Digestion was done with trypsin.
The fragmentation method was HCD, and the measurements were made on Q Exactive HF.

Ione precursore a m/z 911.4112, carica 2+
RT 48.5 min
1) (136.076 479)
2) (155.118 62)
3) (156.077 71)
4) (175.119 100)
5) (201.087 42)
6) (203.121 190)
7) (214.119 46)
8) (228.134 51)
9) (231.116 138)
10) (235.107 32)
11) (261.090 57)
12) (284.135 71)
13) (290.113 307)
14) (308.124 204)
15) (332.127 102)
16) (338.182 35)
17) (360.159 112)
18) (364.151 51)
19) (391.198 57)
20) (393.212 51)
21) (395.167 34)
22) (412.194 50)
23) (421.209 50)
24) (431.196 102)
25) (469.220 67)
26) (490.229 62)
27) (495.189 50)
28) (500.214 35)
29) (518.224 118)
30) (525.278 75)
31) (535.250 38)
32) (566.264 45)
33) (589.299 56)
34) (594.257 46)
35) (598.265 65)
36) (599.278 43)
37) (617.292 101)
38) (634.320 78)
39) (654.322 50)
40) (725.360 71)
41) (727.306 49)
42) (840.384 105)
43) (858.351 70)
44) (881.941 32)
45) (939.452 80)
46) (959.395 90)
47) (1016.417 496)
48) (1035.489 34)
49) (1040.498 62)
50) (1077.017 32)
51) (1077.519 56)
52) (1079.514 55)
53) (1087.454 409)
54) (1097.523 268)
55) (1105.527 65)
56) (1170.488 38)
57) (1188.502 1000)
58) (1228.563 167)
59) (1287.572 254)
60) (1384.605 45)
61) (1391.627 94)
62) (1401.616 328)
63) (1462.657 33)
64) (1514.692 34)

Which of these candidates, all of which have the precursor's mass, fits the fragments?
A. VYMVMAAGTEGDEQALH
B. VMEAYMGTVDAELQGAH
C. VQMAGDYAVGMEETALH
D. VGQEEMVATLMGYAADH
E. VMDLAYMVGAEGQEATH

B fits best. Matched b and y ions stand at 2 for A, 17 for B, 2 for C, 1 for D and 2 for E.

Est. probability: 99%
Ions assigned:
156.077,y(1)
284.135,y(3)
412.194,y(4)
525.278,y(5)
654.322,y(6)
725.360,y(7)
840.384,y(8)
939.452,y(9)
1040.498,y(10)
1097.523,y(11)
1228.563,y(12)
1391.627,y(13)
1462.657,y(14)
231.116,b(2)
360.159,b(3)
431.196,b(4)
594.257,b(5)
395.167,y(4)-NH3
1079.514,y(11)-H2O
203.121,a(2)
566.264,a(5)
332.127,MEA internal
364.151,EAY internal
495.189,MEAY internal
136.076,imm(Y)
Likely interfering peptide: GSYLNVTAGTMEEMYR (2+), giving y(1) 175.119, b(3) 308.124, y(2) 338.182, b(4) 421.209, y(3) 469.220, b(5) 535.250, y(4) 598.265, b(6) 634.320, y(5) 727.306, y(6) 858.351, y(7) 959.395, y(8) 1016.417, y(9) 1087.454, y(10) 1188.502, y(11) 1287.572, y(12) 1401.616, y(13) 1514.692